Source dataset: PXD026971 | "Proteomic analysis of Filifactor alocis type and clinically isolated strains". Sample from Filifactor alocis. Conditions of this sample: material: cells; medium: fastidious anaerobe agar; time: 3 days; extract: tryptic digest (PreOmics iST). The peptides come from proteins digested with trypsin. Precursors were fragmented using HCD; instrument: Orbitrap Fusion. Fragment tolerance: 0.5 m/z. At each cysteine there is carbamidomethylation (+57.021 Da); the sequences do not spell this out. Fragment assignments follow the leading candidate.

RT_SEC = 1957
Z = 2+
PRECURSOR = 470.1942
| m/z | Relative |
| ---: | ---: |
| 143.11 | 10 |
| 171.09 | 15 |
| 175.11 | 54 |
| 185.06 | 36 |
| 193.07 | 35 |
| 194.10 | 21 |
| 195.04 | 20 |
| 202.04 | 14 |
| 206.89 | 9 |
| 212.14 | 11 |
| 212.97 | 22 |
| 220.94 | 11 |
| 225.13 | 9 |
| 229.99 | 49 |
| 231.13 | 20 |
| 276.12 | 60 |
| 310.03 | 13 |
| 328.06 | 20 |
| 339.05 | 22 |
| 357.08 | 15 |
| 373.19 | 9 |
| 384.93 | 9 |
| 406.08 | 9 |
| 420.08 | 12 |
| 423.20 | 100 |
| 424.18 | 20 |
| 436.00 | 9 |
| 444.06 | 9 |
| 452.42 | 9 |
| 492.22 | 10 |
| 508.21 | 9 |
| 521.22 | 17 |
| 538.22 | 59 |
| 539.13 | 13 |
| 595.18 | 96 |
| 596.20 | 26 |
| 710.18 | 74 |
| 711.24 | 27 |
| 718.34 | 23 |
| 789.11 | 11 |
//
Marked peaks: y1 +R (175.11), y2 +T (276.12), y3 +F (423.20), y4 +D (538.22), y5 +G (595.18), y6 +D (710.18), b2 +DN (229.99), y4-NH3 (521.22), b2-NH3 (212.97), b3-NH3 (328.06), a2 (202.04), y3 iso1 (424.18), y4 iso1 (539.13), y5 iso1 (596.20), y6 iso1 (711.24)
Call: DNDGDFTR
Estimated probability: 99%
Molecular formula: C37H54N12O17 | Calculated monoisotopic mass: 938.3730 Da | Precursor mass error: +0.9 ppm | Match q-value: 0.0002 | From protein: Copper amine oxidase domain protein (HMPREF0389_01225, D6GSY8) | Position in protein: 160-167 | Protein's organism: Filifactor alocis | Observed mass: 938.374 Da | Residues whose order the peaks leave open: D1-N2